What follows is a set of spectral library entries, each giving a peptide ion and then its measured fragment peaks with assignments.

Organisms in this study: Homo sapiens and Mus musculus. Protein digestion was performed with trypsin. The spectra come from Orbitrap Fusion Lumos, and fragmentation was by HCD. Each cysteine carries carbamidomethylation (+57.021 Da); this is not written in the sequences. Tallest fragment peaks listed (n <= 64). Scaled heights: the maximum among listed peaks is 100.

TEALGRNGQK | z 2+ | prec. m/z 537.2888
140.071	3	?
147.113	18	y1
156.077	3	?
164.192	3	?
168.065	5	?
170.044	4	?
178.272	9	?
178.282	22	?
185.092	6	?
203.103	62	a2
213.087	6	b2-18
218.788	3	?
231.098	70	b2
235.159	3	?
258.144	3	y2-17
281.052	4	?
282.052	5	?
284.123	3	b3-18
299.062	9	?
300.062	4	?
302.135	47	b3
316.671	4	?
335.248	3	?
350.361	3	?
381.345	4	?
386.725	5	y7^2+
390.520	30	?
390.855	14	?
391.190	4	?
414.183	3	?
415.218	4	b4
422.244	29	y8^2+
423.626	4	?
464.239	3	b9^2+
473.273	12	?
486.765	14	y9^2+
494.264	6	?
504.109	6	?
515.275	6	?
520.956	3	?
521.744	8	?
528.283	9	p-18^2+
528.776	13	p-17^2+
642.334	13	y6-17
659.359	58	y6
697.374	5	?
715.386	9	?
754.433	4	?
772.443	39	y7
799.404	6	b8
826.451	18	y8-17
843.397	5	?
843.480	100	y8
899.466	3	a9
927.464	29	b9
928.455	6	?
945.474	6	?
972.523	5	y9
Match confidence: secure, 99%

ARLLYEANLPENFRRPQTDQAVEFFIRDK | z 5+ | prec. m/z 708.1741
147.113	6	y1
178.278	7	?
339.701	10	y5^2+
413.235	29	y6^2+
418.241	8	y3
454.314	5	b4
468.751	9	y7-18^2+
477.757	13	y7^2+
531.326	34	y4
617.378	5	b5
671.338	6	?
678.394	59	y5
685.335	7	?
697.368	4	?
698.863	5	?
699.116	5	?
704.572	7	p-18^5+
704.774	21	p-17^5+
704.973	27	p-17^5+ isotope
705.173	23	p-17^5+ 2nd isotope
705.374	14	p-17^5+ 3rd isotope
720.853	5	?
746.420	11	b6
762.398	20	b19^3+
805.085	39	b20^3+
817.456	6	b7
819.432	27	?
825.463	59	y6
826.087	7	?
826.754	7	?
828.764	100	b21^3+
831.760	11	y20^3+
834.418	4	?
834.913	6	?
835.410	9	?
848.439	14	?
848.690	24	?
848.941	30	?
852.453	16	?
852.942	6	?
853.195	14	?
853.446	27	?
861.786	50	b22^3+
862.120	87	b22^3+ isotope
870.120	6	?
872.764	8	?
889.439	5	?
890.452	5	?
895.471	5	?
895.803	9	?
904.801	85	b23^3+
906.451	7	?
907.465	5	y22^3+
925.960	4	?
931.496	19	b8
931.814	6	?
936.494	10	y7-18
944.826	6	?
953.823	17	b24^3+
954.157	38	b24^3+ isotope
954.500	89	y7
961.478	6	?
1003.180	10	?
1053.573	5	y8
Match confidence: secure, 99%

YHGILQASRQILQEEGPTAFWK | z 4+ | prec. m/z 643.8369
147.113	12	y1
159.092	8	imm. W
178.277	7	?
241.082	22	internal-EE-18
242.150	7	internal-LQ
258.109	13	internal-QE
259.093	9	internal-EE
273.135	7	a2
284.103	9	?
301.130	49	b2
333.193	23	y2
358.152	13	b3
375.203	35	y6^2+
403.714	8	y7^2+
443.240	7	a4
471.236	17	b4
472.677	7	?
480.261	24	y3
480.886	19	?
481.086	30	?
481.286	12	?
551.299	23	y4
563.811	6	?
577.808	75	b10^2+
584.319	16	b5
587.781	7	y10-18^2+
616.832	6	?
620.352	43	?
634.350	100	b11^2+
652.346	21	y5
676.892	8	?
690.892	70	b12^2+
692.861	9	?
697.889	9	?
698.388	9	?
699.904	7	?
706.897	9	?
707.399	9	?
712.378	9	b6
737.906	7	?
749.399	51	y6
754.921	42	b13^2+
755.422	47	b13^2+ isotope
774.393	11	?
774.897	13	?
775.158	14	?
775.406	29	?
797.461	11	?
806.420	87	y7
810.931	8	b14-17^2+
819.443	28	b14^2+
819.943	33	b14^2+ isotope
883.963	7	b15^2+
912.473	7	b16^2+
917.452	12	y8-18
935.463	35	y8
967.568	8	?
1046.493	9	y9-18
1064.505	31	y9
1080.653	11	?
1175.541	7	y10-17
1208.712	6	?
1268.693	6	?
1380.774	6	b12
Match confidence: secure, 99%

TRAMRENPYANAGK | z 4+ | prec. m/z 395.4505
147.113	7	y1
156.077	2	?
158.092	1	internal-AN-28
173.128	6	?
178.084	1	?
178.280	7	?
186.087	4	internal-AN
186.123	3	y2-18
201.123	2	?
204.134	11	y2
209.078	6	?
223.094	1	?
233.128	2	?
275.125	1	?
275.171	10	y3
276.155	1	?
304.025	8	?
304.491	1	?
322.036	1	?
354.176	1	?
359.195	2	?
360.688	1	y7^2+
372.188	4	y4-17
373.192	5	b6^2+
377.024	4	?
389.214	7	y4
389.240	5	?
407.703	4	?
412.748	2	?
416.216	7	?
421.260	3	?
421.700	4	b7-17^2+
430.214	100	b7^2+
430.749	1	?
443.225	5	y5-17
444.265	1	?
444.746	3	?
452.781	1	?
453.262	12	?
460.251	19	y5
472.241	2	?
478.740	5	b8^2+
491.240	1	?
527.553	2	?
527.751	1	?
538.265	1	?
546.275	4	?
546.776	5	?
560.272	5	b9^2+
581.790	2	?
589.354	1	?
595.790	3	b10^2+
623.313	1	y6
635.888	1	?
652.814	1	b11^2+
685.295	1	?
702.316	1	?
842.396	1	b7-17
Match confidence: secure, 99%

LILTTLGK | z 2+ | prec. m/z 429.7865
143.082	2	?
147.113	4	y1
178.278	3	?
186.124	2	y2-18
187.144	2	internal-LT-28
191.085	2	?
191.118	3	?
197.129	2	internal-LT-18
199.108	2	?
199.181	81	a2
204.134	12	y2
215.139	3	internal-LT
227.103	1	?
227.176	21	b2
244.166	3	?
246.182	1	?
272.161	2	internal-TLG
280.166	4	?
298.176	13	internal-LTT-18
316.187	4	internal-LTT
317.219	12	y3
334.140	2	?
355.198	1	?
358.143	1	?
360.029	2	?
373.208	1	internal-TTLG
383.265	1	?
393.250	1	?
394.143	1	?
400.256	2	y4-18
401.276	3	?
411.260	5	?
418.266	13	y4
468.283	1	?
471.227	1	?
486.292	1	?
501.303	1	y5-18
519.314	23	y5
524.290	1	?
596.376	2	?
614.387	8	y6-18
632.397	100	y6
639.316	2	?
663.808	1	?
710.354	2	?
711.356	3	?
727.471	1	y7-18
745.481	16	y7
761.421	2	?
779.435	2	?
779.937	2	?
Match confidence: secure, 99%